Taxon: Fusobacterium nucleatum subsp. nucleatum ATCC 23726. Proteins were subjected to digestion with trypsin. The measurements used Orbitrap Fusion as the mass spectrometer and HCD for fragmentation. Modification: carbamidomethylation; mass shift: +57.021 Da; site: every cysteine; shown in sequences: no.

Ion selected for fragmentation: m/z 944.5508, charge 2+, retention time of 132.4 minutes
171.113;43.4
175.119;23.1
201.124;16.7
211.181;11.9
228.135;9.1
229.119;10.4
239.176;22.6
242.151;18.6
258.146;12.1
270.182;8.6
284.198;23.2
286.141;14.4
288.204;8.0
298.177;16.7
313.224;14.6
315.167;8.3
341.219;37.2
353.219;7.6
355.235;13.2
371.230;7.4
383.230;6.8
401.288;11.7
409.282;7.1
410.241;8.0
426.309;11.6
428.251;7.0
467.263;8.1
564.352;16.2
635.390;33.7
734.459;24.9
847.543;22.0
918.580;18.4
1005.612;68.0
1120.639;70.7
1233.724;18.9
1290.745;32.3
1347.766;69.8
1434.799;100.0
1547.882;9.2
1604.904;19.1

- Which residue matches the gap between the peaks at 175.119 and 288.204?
  The step is 113.085; leucine or isoleucine (L/I) has residue mass 113.084 and matches it.

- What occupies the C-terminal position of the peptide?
  That is arginine (R).

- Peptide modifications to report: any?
  No modification to report.

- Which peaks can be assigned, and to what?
  175.119 y1; 288.204 y2; 401.288 y3; 564.352 y4; 635.390 y5; 734.459 y6; 847.543 y7; 918.580 y8; 1005.612 y9; 1120.639 y10; 1233.724 y11; 1290.745 y12; 1347.766 y13; 1434.799 y14; 1547.882 y15; 1604.904 y16; 171.113 b2; 284.198 b3; 341.219 b4; 313.224 a4; 201.124 int. LS; 228.135 int. GGI; 229.119 int. ID; 258.146 int. GLS; 270.182 int. VLG; 286.141 int. GID; 315.167 int. GLSG; 355.235 int. ALVA; 371.230 int. LGLS

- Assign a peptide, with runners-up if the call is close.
  1. AVLGLSGGIDSALVAYLLR [secure]

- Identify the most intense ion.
  At m/z 1434.799: y14, corresponding to the last 14 residues (SGGIDSALVAYLLR), charge 1+.

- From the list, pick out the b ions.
  b2, b3 and b4.

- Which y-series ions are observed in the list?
  y1, y2, y3, y4, y5, y6, y7, y8, y9, y10, y11, y12, y13, y14, y15 and y16.